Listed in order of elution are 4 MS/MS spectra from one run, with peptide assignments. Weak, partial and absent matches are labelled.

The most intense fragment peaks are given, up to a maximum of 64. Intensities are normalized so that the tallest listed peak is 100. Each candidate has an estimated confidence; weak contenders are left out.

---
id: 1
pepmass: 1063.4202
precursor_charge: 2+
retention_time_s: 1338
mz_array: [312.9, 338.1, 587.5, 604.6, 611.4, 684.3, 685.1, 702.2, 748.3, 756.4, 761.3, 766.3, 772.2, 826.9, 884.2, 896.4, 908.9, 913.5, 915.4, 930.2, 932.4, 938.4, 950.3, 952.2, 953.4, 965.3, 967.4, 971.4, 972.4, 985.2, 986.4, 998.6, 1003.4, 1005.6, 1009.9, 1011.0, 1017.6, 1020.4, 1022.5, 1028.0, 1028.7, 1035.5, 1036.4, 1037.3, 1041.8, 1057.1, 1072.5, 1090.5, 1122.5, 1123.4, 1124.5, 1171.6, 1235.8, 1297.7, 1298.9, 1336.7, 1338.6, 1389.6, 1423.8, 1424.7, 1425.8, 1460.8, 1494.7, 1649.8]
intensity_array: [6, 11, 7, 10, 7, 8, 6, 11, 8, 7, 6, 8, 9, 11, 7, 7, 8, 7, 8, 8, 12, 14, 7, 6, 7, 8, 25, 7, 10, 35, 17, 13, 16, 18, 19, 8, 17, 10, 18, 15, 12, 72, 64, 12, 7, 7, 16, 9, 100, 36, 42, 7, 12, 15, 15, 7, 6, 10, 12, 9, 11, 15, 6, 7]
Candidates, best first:
1. DY[+79.9663]NASASTISPPSSM[+15.9949]EEDK isolated at M+1 | 0.98
Elemental formula: C83H130N21O40PS | From protein: Microtubule-associated protein 1B (MAP1B, P46821) | Taxon: Homo sapiens
Fragment matches:
- 938.4: y8
- 1035.5: y9
- 1122.5: y10
- 1336.7: y12
- 1423.8: y13
- 1494.7: y14
- 826.9: y16^2
- 884.2: y17^2
- 1005.6: y18^2
- 702.2: b6
- 1003.4: b9
- 1090.5: b10
- 684.3: b6-H2O
- 772.2: b7-NH3
- 1072.5: b10-H2O
- 761.3: a7
- 1123.4: y10+i
- 1424.7: y13+i

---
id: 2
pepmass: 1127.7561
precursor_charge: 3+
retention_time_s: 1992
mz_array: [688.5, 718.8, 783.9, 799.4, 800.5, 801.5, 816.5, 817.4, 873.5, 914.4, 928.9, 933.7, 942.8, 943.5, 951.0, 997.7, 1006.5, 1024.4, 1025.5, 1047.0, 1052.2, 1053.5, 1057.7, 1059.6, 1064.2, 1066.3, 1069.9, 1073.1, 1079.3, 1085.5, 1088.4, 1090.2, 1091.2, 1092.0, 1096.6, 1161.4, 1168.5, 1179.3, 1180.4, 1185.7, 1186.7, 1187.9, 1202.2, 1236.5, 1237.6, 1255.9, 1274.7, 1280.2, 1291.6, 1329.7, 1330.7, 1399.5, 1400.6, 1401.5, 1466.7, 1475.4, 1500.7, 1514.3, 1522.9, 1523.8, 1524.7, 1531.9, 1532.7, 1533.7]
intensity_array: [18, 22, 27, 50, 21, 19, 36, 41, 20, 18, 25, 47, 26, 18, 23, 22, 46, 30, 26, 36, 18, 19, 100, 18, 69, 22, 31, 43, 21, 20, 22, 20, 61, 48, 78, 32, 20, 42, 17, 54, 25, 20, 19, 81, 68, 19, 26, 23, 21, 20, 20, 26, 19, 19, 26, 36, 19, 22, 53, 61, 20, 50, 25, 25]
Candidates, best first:
1. FPSGNQGGAGPSQGSGGGTGGS[+79.9663]VYTEDNDDDLY[+79.9663]G isolated at M+1 | 0.30
2. FPSGNQGGAGPSQGSGGGTGGSVY[+79.9663]TEDNDDDLY[+79.9663]G isolated at M+1 | 0.20
3. FPSGNQGGAGPSQGSGGGTGGS[+79.9663]VYTEDN[+0.9840]DDDLY[+79.9663]G | 0.20
4. FPSGNQGGAGPSQGSGGGT[+79.9663]GGSVYTEDNDDDLY[+79.9663]G isolated at M+1 | 0.05
5. other | 0.25
Fragment matches under the best match:
- 1006.5: y8
- 1236.5: y10
- 1399.5: y11
- 688.5: b7
- 816.5: b9
- 873.5: b10
- 1057.7: b12
- 1185.7: b13
- 1329.7: b15
- 1500.7: b18
- 1073.1: b24^2
- 1475.4: b31^2
- 1531.9: b32^2
- 1168.5: b13-NH3
- 942.8: b23-H3PO4^2
- 1024.4: b24-H3PO4^2
- 1064.2: b24-H2O^2
- 1179.3: b26-H2O^2
- 1522.9: b32-H2O^2
- 1186.7: b13+i
- 1237.6: y10+i
- 1330.7: b15+i
- 1400.6: y11+i

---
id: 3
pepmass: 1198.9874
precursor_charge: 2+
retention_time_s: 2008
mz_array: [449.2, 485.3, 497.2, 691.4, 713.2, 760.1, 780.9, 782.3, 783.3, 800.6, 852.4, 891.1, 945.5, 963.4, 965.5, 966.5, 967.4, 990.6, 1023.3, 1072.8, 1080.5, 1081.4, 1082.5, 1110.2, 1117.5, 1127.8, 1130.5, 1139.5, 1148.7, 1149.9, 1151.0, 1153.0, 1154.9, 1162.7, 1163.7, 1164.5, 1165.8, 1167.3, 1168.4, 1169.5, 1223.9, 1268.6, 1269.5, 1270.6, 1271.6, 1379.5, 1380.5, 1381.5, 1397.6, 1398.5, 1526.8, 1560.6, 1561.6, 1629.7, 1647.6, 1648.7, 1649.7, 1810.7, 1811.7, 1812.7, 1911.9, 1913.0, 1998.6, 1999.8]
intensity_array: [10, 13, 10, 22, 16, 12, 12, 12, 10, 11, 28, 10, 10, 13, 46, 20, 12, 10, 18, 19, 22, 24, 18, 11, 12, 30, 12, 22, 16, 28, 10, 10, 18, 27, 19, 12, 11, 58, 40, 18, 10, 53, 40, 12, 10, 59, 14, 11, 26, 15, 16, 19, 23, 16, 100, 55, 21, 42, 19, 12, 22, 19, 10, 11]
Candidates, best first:
1. TPQASTYSYETSDLC[+58.0055]Y[+79.9663]TAEK isolated at M+1 | 0.90
From protein: Microtubule-associated protein 1B (MAP1B, P46821) | Taxon: Homo sapiens
Fragment matches:
- 691.4: y5
- 852.4: y6
- 965.5: y7
- 1080.5: y8
- 1167.3: y9
- 1268.6: y10
- 1397.6: y11
- 1560.6: y12
- 780.9: y12^2
- 1647.6: y13
- 1810.7: y14
- 485.3: b5
- 1379.5: y11-H2O
- 1629.7: y13-H2O
- 1526.8: b14-H2O
- 966.5: y7+i
- 1168.4: y9+i
- 1269.5: y10+i
- 1398.5: y11+i
- 1561.6: y12+i
- 1648.7: y13+i
- 1811.7: y14+i

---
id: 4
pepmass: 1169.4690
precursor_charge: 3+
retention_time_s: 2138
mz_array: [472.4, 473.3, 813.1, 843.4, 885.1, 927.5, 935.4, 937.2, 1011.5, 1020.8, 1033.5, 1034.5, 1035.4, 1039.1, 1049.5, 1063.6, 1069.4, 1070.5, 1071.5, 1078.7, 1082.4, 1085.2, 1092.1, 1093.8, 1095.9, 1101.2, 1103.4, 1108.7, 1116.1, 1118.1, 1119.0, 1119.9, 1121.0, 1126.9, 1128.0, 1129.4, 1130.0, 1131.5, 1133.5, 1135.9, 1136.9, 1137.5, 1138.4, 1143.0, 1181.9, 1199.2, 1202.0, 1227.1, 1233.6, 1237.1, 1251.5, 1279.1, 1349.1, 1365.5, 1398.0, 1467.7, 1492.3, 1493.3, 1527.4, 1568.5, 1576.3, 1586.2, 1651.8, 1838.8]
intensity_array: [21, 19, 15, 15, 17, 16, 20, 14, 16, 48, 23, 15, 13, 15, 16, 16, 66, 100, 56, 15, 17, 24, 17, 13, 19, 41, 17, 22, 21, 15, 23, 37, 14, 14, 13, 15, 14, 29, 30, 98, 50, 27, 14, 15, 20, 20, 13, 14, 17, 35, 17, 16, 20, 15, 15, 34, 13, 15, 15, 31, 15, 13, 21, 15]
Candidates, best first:
1. GPAES[+79.9663]PDEGITTTEGEGEC[+58.0055]EQT[+79.9663]PEELEPVEK isolated at M+1 | 0.90
From protein: Microtubule-associated protein 1B (MAP1B, P46821) | Taxon: Homo sapiens
Fragment matches:
- 472.4: y4
- 843.4: y7
- 1069.4: y9
- 1020.8: y17^2
- 1237.1: y21^2
- 1576.3: y27^2
- 1033.5: b10
- 1233.6: y10-NH3
- 1527.4: y27-H3PO4^2
- 935.4: b10-H3PO4
- 1119.9: b21-H2O^2
- 1137.5: b12-H3PO4 or y20-H3PO4^2
- 1651.8: b16 or y13-NH3
- 1034.5: b10+i

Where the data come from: This sample is of Homo sapiens origin. The study identifies direct substrates of the tyrosine phosphatase SHP2 (PTPN11) by combining three phosphoproteomic experiments in SHP2-knockout HEK293 cells re-expressing wild-type or substrate-trapping (C459S/D425A) SHP2 after EGF stimulation. The experiments are pull-down of the trapping mutant complex, global phosphotyrosine profiling, and an in vitro dephosphorylation assay of vanadate-released trapped substrates. DOK1 pull-downs were used for validation. Conditions of this sample: strain: HEK293 SHP2 knockout; material: cells; genotype: SHP2 C459S/D425A substrate-trapping mutant; treatment: EGF; extract: SHP2 substrate-trap immunoprecipitation, PolyMAC phosphopeptide enrichment. Protease for the digest: trypsin. The measurements used LTQ Orbitrap Velos as the mass spectrometer and CID for fragmentation. Expect fragment mass errors of up to 0.5 m/z.